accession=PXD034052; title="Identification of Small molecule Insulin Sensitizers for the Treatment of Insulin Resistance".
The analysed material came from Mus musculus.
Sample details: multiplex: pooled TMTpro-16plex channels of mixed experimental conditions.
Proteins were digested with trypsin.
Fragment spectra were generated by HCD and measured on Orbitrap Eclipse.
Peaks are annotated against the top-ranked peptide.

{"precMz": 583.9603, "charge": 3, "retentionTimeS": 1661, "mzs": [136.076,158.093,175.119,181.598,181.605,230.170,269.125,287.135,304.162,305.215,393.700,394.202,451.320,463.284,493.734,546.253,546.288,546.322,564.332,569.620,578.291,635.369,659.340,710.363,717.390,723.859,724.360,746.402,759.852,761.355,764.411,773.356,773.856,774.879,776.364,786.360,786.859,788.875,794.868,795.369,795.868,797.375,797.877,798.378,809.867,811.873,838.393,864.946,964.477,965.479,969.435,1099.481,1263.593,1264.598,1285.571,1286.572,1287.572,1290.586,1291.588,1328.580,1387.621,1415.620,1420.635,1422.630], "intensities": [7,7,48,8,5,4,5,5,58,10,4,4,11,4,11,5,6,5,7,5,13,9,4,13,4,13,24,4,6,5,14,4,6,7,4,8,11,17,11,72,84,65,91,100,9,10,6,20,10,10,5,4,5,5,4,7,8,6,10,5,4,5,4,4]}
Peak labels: none made
Peptide call: none found